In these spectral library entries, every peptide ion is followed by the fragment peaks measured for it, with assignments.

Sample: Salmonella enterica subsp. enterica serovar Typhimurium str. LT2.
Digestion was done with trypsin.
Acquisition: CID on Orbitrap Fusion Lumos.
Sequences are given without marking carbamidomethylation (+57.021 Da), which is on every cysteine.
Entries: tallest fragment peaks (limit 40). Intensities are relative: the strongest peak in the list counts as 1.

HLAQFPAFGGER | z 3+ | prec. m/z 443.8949
169.097 | 0.02 <internal PA>,
186.124 | 0.18,
214.119 | 0.10,
234.145 | 0.02,
244.166 | 0.02,
283.140 | 0.13 <y5^2>,
299.161 | 0.02 <b5^2>,
329.145 | 0.02,
333.214 | 0.02,
347.687 | 0.14 <b6^2>,
361.183 | 0.05 <y3>,
367.185 | 0.44 <y7^2>,
383.206 | 0.22 <b7^2>,
387.242 | 0.02,
418.205 | 0.22 <y4>,
426.199 | 0.02,
427.237 | 0.03,
430.739 | 0.01,
431.209 | 0.04,
435.259 | 0.04,
435.750 | 0.10,
446.297 | 0.02,
450.246 | 0.12 <b4>,
456.740 | 0.13 <b8^2>,
470.334 | 0.02,
485.251 | 0.05 <b9^2>,
487.751 | 0.03,
544.293 | 0.04,
555.314 | 0.02,
559.381 | 0.04,
565.273 | 0.20 <y5>,
597.314 | 0.30 <b5>,
636.310 | 0.07 <y6>,
654.382 | 0.03,
656.398 | 0.01,
674.408 | 1.00,
733.363 | 0.11 <y7>,
765.404 | 0.13 <b7>,
773.476 | 0.01,
783.460 | 0.09
Confidence: confident, 99%

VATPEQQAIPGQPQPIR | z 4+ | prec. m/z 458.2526
226.119 | 0.01 <internal QP>,
272.161 | 0.02 <b3>,
283.140 | 0.08 <internal PGQ>,
298.172 | 0.01,
305.688 | 0.24 <y5^2>,
313.661 | 0.03,
368.685 | 0.02,
377.691 | 0.06,
385.256 | 0.13 <y3>,
401.544 | 0.02,
404.204 | 0.05,
407.548 | 0.08,
413.209 | 0.12,
438.240 | 0.03 <y8-17^2>,
441.236 | 0.01,
446.754 | 1.00 <y8^2>,
460.746 | 0.06,
469.751 | 0.40,
476.582 | 0.02,
482.585 | 0.05,
498.257 | 0.02 <b5>,
503.297 | 0.13 <y9^2>,
508.252 | 0.04 <internal PGQPQ>,
538.815 | 0.09 <y10^2>,
553.966 | 0.01,
554.300 | 0.02,
601.813 | 0.02,
602.844 | 0.04 <y11^2>,
610.368 | 0.10 <y5>,
610.818 | 0.02,
626.315 | 0.01 <b6>,
667.343 | 0.01 <internal PEQQAI>,
754.374 | 0.02 <b7>,
807.400 | 0.03 <b8-18>,
825.411 | 0.12 <b8>,
920.484 | 0.02 <b9-18>,
938.495 | 0.08 <b9>
Confidence: confident, 99%